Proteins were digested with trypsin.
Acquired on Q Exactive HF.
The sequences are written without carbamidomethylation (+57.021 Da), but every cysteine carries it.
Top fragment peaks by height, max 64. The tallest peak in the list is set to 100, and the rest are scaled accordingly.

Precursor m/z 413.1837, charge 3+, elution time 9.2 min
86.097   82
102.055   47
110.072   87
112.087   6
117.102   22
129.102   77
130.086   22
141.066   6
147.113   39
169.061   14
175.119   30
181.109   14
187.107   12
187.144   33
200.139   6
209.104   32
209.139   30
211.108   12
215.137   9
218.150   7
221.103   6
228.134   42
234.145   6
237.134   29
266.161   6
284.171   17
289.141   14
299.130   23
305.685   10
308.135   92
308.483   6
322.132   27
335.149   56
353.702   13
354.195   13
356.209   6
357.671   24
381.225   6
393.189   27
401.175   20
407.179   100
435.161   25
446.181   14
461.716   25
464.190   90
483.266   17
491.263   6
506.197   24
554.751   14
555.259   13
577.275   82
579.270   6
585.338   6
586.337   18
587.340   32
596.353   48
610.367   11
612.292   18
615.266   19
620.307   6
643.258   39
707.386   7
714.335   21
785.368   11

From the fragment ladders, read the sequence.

With a charge of 3+, the precursor at m/z 413.1837 amounts to 1236.529 Da as a neutral molecule.

y-ion series, C-terminus onward, starting at 19.018 (water plus a proton):
y1 175.119: +156.101 = R
y2 335.149: +160.030 = C(+57.02)
y3 464.190: +129.041 = E
y4 577.275: +113.085 = L/I
y5 714.335: +137.060 = H
y6 785.368: +71.033 = A
Going from the last y ion to the whole peptide (MH+): 452.17 = a gap, not read here

Combined: <gap 452.17>AHLECR. These steps give only the mass of each gap. Leu and Ile weigh the same, so both are written L.

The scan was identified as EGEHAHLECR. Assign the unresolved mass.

The gap of 452.17 is EGEH, calculated 452.166.
The whole peptide comes to 1236.531 Da, against 1236.529 measured.

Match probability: 99%
Peak assignments:
| m/z | ion |
|---|---|
| 407.179 | prec-H2O+++ |
| 464.190 | y3 |
| 110.072 | immonium H |
| 86.097 | immonium L/I |
| 577.275 | y4 |
| 335.149 | y2 |
| 102.055 | a1 |
| 643.258 | b6-H2O |
| 209.104 | int HA |
| 175.119 | y1 |
| 393.189 | y6++ |
| 322.132 | b6-H2O++ |
| 435.161 | b4-H2O |
| 461.716 | y7++ |
| 357.671 | y5++ |
| 506.197 | b5-H2O |
| 714.335 | y5 |
| 169.061 | b2-H2O |
| 554.751 | y9++ |
| 446.181 | y3-H2O |
| 289.141 | y4++ |
| 181.109 | int HA-CO |
| 785.368 | y6 |
| 112.087 | immonium R-NH3 |